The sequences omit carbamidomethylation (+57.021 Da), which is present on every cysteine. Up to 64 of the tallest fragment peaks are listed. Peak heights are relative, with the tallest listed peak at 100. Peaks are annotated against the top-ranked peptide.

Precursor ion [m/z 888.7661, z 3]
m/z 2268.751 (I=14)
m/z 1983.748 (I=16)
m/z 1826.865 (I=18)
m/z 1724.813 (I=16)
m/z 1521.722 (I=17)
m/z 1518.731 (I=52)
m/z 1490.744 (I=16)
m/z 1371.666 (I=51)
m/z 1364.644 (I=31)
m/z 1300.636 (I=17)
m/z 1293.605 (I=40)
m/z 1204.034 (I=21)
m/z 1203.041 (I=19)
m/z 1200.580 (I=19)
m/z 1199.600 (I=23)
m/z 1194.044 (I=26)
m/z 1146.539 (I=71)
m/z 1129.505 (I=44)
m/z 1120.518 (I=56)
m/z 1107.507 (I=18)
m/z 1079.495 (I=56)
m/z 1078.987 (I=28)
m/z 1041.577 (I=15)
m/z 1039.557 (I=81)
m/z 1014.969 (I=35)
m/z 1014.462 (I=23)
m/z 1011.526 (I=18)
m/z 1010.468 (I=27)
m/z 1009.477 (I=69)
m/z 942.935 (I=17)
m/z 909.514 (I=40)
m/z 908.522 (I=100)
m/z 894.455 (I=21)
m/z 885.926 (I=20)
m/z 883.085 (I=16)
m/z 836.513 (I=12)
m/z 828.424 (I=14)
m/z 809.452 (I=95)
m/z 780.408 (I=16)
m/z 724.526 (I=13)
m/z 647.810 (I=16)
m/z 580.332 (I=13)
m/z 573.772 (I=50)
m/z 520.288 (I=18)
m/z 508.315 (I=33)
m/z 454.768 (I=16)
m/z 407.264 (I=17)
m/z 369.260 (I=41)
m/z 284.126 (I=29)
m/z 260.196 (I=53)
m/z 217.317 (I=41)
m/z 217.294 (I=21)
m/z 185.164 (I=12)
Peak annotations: 185.164 = a2 | 260.196 = y2 | 369.260 = b3 | 407.264 = y3 | 454.768 = b8 2+ | 508.315 = y4 | 520.288 = b9 2+ | 573.772 = y9 2+ | 780.408 = y6 | 809.452 = b7 | 883.085 = prec-NH3 3+ | 885.926 = b15 2+ | 894.455 = y7 | 908.522 = b8 | 942.935 = b16 2+ | 1009.477 = y8 | 1014.462 = b17 2+ | 1014.969 = b17 2+ M+1 | 1039.557 = b9 | 1078.987 = b18 2+ | 1079.495 = b18 2+ M+1 | 1120.518 = b19-H2O 2+ | 1129.505 = b19 2+ | 1146.539 = y9 | 1194.044 = b20-H2O 2+ | 1199.600 = b10 | 1203.041 = b20 2+ | 1293.605 = y10 | 1300.636 = b11 | 1364.644 = y11 | 1371.666 = b12 | 1490.744 = a13 | 1518.731 = b13
Proposed sequence: LVRPEVDVMCTAFHDNE[Methyl]ETFLK, probability 0.75 / LVRPEVDVMCTAFHDNEE[Methyl]TFLK, probability 0.10
The doubt is over which residue is modified.
From protein: Albumin (ALB, P02768)
Measured neutral mass: 2663.276 Da

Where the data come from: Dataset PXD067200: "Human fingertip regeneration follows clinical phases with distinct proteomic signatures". The sample material stems from Homo sapiens. Sample details: material: wound fluid; clinical group: fingertip amputation wound; treatment: silicone finger cap. Cleavage enzyme: trypsin. The instrument in this experiment was Q Exactive HF.